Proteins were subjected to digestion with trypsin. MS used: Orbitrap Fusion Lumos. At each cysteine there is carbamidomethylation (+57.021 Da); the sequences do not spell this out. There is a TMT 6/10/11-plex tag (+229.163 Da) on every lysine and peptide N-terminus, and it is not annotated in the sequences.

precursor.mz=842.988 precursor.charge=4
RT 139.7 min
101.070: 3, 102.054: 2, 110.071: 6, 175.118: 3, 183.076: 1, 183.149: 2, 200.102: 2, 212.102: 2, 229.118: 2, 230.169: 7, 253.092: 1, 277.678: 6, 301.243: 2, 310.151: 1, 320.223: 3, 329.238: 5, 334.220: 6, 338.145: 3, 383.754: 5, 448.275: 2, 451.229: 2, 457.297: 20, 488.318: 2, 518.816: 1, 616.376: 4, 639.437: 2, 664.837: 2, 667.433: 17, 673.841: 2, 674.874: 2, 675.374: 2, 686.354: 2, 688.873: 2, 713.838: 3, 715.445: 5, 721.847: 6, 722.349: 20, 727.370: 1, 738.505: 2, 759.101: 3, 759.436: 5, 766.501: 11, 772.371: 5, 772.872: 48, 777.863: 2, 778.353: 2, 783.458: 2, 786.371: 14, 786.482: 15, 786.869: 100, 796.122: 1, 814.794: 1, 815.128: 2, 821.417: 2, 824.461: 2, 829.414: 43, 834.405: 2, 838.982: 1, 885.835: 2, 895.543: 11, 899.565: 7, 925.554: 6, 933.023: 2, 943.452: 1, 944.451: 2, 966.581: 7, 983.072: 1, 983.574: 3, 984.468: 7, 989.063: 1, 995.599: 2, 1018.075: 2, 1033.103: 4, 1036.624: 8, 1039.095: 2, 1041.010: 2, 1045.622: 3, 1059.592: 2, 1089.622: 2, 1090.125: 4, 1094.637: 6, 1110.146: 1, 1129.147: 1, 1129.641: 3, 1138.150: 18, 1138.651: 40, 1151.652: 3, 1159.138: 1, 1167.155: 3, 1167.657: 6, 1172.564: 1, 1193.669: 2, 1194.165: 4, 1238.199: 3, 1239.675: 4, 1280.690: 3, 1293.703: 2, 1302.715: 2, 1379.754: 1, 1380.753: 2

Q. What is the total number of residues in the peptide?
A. Residues: 26.

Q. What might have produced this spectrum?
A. VQPLVEAQPNVDKLVEDHLAVQSLIR
Match probability: 0.99

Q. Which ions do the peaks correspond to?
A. 175.118 [y1], 488.318 [y4], 616.376 [y5], 715.445 [y6], 786.482 [y7], 899.565 [y8], 1036.624 [y9], 518.816 [y9++], 1151.652 [y10], 1280.690 [y11], 1379.754 [y12], 925.554 [y14++], 983.072 [y15++], 1089.622 [y17++], 1138.150 [y18++], 759.101 [y18+++], 329.238 [b1], 457.297 [b2], 667.433 [b4], 766.501 [b5], 895.543 [b6], 966.581 [b7], 1094.637 [b8], 1167.155 [b17++], 1129.147 [y18-H2O++], 1129.641 [y18-NH3++], 1193.669 [y19-NH3++], 1293.703 [y21-NH3++], 301.243 [a1], 639.437 [a4], 738.505 [a5], 783.458 [internal-PNVDK], 101.070 [Imm-Q], 102.054 [Imm-E], 110.071 [Imm-H], 230.169 [whole tag], 759.436 [y18+++ M+1], 1090.125 [y17++ M+1], 1138.651 [y18++ M+1], 1167.657 [b17++ M+1], 1194.165 [y19-NH3++ M+1], 1380.753 [y12 M+1]

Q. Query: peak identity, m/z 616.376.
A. m/z 616.376 is y5: the last 5 residues (QSLIR), charge 1+.

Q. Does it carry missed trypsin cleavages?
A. 1 missed, following K13.